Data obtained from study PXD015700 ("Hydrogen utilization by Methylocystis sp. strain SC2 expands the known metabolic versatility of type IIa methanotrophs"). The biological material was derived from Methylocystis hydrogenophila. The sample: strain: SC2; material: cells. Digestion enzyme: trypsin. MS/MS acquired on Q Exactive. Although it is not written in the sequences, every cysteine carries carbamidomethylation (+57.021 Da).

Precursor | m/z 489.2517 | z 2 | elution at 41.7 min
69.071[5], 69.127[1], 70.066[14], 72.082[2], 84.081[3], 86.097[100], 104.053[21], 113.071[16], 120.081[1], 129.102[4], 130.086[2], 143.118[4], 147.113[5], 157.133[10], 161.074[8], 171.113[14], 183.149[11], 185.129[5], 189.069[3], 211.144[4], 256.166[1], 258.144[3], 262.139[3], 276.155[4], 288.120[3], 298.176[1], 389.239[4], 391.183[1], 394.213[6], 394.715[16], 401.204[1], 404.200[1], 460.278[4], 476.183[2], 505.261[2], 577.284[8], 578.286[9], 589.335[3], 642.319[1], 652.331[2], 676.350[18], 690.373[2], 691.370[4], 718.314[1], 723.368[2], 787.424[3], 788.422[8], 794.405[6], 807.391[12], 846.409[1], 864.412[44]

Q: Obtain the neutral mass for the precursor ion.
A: With 1.00728 as the proton mass, (m/z − 1.00728) × 2 = 976.489 Da.

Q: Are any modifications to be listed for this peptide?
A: The answer is no.

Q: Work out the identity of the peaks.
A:
84.081	imm. K-NH3
86.097	imm. L/I
104.053	imm. M
129.102	y1-H2O
130.086	y1-NH3
143.118	a2
147.113	y1
161.074	internal-GM-CO
171.113	b2
189.069	internal-GM
258.144	y2-H2O
276.155	y2
288.120	internal-SEA
389.239	y3
401.204	internal-SEAL
404.200	y7++
460.278	y4
676.350	y6
807.391	y7
846.409	y8-H2O
864.412	y8

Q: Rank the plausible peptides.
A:
1) IGMSEALEK (confidence 0.99)
Apparently also in the isolation window: AIAAFSEAAK (2+, m/z 489.77): b2 185.129, b3 256.166, y5 505.261, y6 652.331, y7 723.368, y8 794.405